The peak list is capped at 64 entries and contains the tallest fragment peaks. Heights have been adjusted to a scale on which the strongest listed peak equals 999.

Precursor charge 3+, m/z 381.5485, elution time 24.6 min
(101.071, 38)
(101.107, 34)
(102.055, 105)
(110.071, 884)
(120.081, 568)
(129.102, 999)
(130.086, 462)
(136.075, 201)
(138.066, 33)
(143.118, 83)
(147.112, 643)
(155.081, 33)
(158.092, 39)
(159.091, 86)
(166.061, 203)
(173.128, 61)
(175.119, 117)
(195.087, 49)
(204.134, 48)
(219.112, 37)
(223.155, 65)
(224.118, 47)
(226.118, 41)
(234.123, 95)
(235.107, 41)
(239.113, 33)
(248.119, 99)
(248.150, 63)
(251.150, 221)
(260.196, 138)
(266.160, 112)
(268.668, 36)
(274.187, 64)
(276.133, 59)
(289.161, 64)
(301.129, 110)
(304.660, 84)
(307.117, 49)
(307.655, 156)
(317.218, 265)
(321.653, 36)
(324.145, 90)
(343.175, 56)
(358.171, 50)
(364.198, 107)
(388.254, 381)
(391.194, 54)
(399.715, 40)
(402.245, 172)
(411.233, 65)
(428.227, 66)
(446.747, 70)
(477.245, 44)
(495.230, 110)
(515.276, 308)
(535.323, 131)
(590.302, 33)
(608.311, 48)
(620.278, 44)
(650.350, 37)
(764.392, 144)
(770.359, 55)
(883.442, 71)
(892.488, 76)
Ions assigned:
y1 +K: 147.11
y2 +L: 260.20
y3 +G: 317.22
y4 +A: 388.25
y5 +F: 535.32
y6 +D: 650.35
y7 +N: 764.39
y8 +K: 892.49
y8++: 446.75
y9++ +H: 515.28
b2 +IH: 251.15
b5 +KND: 608.31
b5++: 304.66
b8 +FAG: 883.44
y1-H2O: 129.10
y1-NH3: 130.09
b5-H2O: 590.30
a2: 223.16
FA internal: 219.11
HK internal: 266.16
FAG internal: 276.13
KND internal: 358.17
HKND internal: 495.23
imm K: 101.11
imm H: 110.07
imm F: 120.08
Best hit: IHKNDFAGLK
Certainty: firm
Formula: C52H83N15O14
Theoretical neutral mass: 1141.6244 Da
Error: -0.6 ppm
Matched intensity: 68%
Backbone bonds with an ion: 9 of 9
From protein: Slit homolog 1 protein (SLIT1, O75093)
Species: Homo sapiens
Observed mass: 1141.624 Da

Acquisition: The sample originates from Homo sapiens. Conditions of this sample: method: strong cation exchange fractionation; extract: strong cation exchange peptide fraction; fraction: SCX fraction X. Digested with trypsin. Fragmented using HCD.